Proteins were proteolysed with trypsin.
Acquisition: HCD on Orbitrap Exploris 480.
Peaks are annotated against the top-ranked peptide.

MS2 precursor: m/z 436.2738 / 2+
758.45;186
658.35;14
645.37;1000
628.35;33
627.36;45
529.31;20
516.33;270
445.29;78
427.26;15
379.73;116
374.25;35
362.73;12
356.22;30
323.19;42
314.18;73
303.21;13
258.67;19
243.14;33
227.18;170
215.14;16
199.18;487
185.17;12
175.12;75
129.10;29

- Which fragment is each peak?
  175.12: y1, 199.18: a2, 215.14: int IE-CO, 227.18: b2, 243.14: int IE, 258.67: y5++, 303.21: y2, 314.18: y6-H2O++, 323.19: y6++, 356.22: b3, 374.25: y3, 379.73: y7++, 427.26: b4, 445.29: y4, 516.33: y5, 627.36: y6-H2O, 628.35: y6-NH3, 645.37: y6, 758.45: y7

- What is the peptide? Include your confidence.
  IIEAAAKR, probability 99%

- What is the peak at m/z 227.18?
  m/z 227.18: b2, the first 2 residues (II), charge 1+.

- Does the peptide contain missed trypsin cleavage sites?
  1, located after K7.

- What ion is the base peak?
  The ion y6 accounts for m/z 645.37: the last 6 residues (EAAAKR), charge 1+.